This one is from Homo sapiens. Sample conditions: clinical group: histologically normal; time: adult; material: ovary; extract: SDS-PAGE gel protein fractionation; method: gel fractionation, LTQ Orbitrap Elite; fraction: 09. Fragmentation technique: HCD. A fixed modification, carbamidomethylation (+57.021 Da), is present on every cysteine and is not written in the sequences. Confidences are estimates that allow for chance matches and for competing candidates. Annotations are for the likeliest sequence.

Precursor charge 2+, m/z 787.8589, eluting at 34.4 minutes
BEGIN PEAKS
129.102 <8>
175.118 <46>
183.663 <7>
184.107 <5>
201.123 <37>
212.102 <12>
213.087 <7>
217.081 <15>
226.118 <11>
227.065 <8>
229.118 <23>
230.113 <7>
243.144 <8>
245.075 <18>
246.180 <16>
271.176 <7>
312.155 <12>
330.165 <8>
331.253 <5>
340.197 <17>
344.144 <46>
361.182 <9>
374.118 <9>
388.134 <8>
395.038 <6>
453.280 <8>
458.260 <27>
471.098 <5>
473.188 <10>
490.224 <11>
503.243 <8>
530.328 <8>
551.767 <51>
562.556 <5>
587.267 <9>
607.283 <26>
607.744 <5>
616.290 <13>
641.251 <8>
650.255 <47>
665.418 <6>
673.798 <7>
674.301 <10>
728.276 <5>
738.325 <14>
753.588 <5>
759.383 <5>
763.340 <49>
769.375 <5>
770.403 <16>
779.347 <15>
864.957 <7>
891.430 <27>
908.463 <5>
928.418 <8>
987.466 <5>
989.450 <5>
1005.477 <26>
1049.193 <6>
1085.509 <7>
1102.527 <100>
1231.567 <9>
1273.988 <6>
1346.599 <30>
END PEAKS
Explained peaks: 175.118 y1 +R | 361.182 y3 +AD | 490.224 y4 +E | 650.255 y5 +C | 763.340 y6 +I | 891.430 y7 +K | 1005.477 y8 +N | 503.243 y8++ | 1102.527 y9 +P | 551.767 y9++ | 1231.567 y10 +E | 616.290 y10++ | 1346.599 y11 +D | 673.798 y11++ | 738.325 y12++ +E | 229.118 b2 +VE | 344.144 b3 +D | 473.188 b4 +E | 987.466 y8-H2O | 607.283 y10-H2O++ | 201.123 a2 | 779.347 precursor-NH3++ | 184.107 internal-PN-CO | 212.102 internal-PN | 217.081 internal-ED-CO | 227.065 internal-ED-H2O | 243.144 internal-NK | 245.075 internal-ED | 340.197 internal-PNK | 374.118 internal-EDE | 453.280 internal-PNKI | 674.301 y11++ isotope
ID: VEDEPNKICEADR
Posterior probability: 99%
Molecular formula: C63H103N19O26S | Calculated monoisotopic mass: 1573.7042 Da | Precursor error: -0.6 ppm | Backbone bonds with an ion: 11 of 12 | Source protein: Exportin-2 (CSE1L, P55060) | Observed mass: 1573.703 Da | Stretches of unproven order: A11-D12